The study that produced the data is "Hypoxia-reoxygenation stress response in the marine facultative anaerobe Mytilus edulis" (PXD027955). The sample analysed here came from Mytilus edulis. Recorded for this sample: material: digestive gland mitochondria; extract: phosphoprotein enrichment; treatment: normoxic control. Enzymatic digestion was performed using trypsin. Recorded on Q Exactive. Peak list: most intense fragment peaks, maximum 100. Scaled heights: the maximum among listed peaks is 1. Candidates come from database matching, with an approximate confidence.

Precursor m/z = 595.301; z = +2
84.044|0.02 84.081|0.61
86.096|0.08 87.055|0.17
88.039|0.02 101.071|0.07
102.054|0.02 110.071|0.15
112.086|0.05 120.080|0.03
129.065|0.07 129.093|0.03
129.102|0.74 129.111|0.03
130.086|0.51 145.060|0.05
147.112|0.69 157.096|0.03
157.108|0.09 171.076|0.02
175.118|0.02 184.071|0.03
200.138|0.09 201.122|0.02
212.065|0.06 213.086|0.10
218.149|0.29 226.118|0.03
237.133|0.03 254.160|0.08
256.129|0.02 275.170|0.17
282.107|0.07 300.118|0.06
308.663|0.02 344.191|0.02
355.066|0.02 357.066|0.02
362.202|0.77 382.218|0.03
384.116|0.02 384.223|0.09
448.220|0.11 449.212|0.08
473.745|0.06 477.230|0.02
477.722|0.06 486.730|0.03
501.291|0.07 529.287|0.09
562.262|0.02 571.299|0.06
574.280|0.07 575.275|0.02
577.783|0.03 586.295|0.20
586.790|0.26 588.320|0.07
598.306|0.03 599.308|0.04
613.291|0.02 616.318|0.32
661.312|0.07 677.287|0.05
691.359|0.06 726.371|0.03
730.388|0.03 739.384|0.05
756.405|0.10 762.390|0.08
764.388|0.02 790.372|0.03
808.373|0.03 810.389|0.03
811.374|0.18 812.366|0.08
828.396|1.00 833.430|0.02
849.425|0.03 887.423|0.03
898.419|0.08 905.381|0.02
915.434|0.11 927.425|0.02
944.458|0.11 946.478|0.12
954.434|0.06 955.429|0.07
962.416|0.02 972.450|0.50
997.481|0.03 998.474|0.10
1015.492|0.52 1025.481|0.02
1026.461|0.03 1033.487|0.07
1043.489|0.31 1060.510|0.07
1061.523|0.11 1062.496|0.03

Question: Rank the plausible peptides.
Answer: RPQFSPDSGAK (99%)

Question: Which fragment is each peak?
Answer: 828.396 b7; 362.202 y4; 129.102 y1-H2O; 147.112 y1; 84.081 K-NH3 immonium; 1015.492 a10; 130.086 y1-NH3; 972.450 b9; 616.318 b5; 1043.489 b10; 218.149 y2; 586.790 precursor-NH3++; 586.295 precursor-H2O++; 811.374 b7-NH3; 275.170 y3; 915.434 b8; 944.458 a9; 213.086 int(PD); 529.287 b4; 200.138 y2-H2O; 449.212 b8-H2O++; 254.160 b2; 574.280 y6; 501.291 a4; 955.429 b9-NH3; 282.107 int(SPD-H2O); 129.065 int(GA); 588.320 a5; 661.312 y7; 101.071 Q immonium; 1033.487 y10; 954.434 b9-H2O; 300.118 int(SPD); 477.722 b9-H2O++; 112.086 R-NH3 immonium; 145.060 int(SG); 129.111 a1; 808.373 y8; 598.306 b5-H2O; 810.389 b7-H2O; 226.118 int(PQ); 120.080 F immonium; 237.133 b2-NH3; 382.218 b3; 486.730 b9++; 1026.461 b10-NH3; 790.372 y8-H2O; 201.122 y2-NH3; 84.044 Q-NH3 immonium; 344.191 y4-H2O; 308.663 b5++; 88.039 D immonium; 1025.481 b10-H2O; 477.230 y5
Likely co-fragmented peptide: NNGDLDNPGM[Oxidation]K, 2+, precursor 595.76. Ions: 448.220 y4; 562.262 y5; 677.287 y6; 962.416 y9